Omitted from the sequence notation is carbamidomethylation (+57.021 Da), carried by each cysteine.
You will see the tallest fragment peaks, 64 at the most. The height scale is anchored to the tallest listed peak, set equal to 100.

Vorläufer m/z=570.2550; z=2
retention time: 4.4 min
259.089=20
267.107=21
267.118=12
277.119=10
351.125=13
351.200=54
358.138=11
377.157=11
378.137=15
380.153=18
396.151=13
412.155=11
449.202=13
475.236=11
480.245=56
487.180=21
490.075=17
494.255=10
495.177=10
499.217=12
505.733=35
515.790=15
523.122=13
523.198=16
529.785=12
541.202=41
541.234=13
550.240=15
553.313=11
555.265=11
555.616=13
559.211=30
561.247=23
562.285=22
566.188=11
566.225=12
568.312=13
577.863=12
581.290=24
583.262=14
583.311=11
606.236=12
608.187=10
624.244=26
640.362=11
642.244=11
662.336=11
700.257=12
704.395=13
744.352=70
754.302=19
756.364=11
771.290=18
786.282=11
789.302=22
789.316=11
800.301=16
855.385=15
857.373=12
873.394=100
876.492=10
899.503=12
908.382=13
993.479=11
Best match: EHEYTEFGK
Certainty: 99%
Mods: none
Molecular formula: C51H70N12O18
Precursor mass error: +2.1 ppm
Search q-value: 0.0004
Organism: Mus musculus
Residues whose order the peaks leave open: F7-K9
Explained peaks: {"267.107": "b2", "277.119": "int(EF)", "351.200": "y3", "378.137": "b3-18", "396.151": "b3", "480.245": "y4", "505.733": "y8^2+", "523.198": "int(EYTE)", "541.202": "b4-18", "559.211": "b4", "561.247": "p-18^2+", "581.290": "y5", "642.244": "b5-18", "744.352": "y6", "771.290": "b6-18", "789.302": "b6", "855.385": "y7-18", "873.394": "y7"}

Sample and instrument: The sample was prepared from Mus musculus. Conditions of this sample: method: nanoLC-MS/MS, timsTOF Pro. Enzyme: trypsin.